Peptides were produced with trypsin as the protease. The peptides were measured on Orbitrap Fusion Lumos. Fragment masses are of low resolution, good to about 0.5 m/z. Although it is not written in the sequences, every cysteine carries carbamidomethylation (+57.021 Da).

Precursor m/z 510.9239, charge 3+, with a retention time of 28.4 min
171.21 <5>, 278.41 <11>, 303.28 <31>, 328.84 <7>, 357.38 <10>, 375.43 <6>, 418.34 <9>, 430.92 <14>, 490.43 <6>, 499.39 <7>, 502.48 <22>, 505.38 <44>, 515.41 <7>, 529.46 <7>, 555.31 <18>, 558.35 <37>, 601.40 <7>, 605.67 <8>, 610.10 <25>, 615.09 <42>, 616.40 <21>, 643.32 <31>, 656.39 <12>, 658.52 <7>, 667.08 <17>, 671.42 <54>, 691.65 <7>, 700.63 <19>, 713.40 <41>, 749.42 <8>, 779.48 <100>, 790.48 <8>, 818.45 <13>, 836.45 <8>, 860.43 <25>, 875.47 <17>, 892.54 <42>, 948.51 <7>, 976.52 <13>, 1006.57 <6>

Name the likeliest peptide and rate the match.
RAWSGLFGTHDQR (confidence 99%)

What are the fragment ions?
278.41	y4++
303.28	y2
328.84	y5++
357.38	y6++
418.34	y3
430.92	y7++
555.31	y4
558.35	b5
615.09	b11++
643.32	y11-H2O++
656.39	y5
671.42	b6
713.40	y6
818.45	b7
860.43	y7
875.47	b8
976.52	b9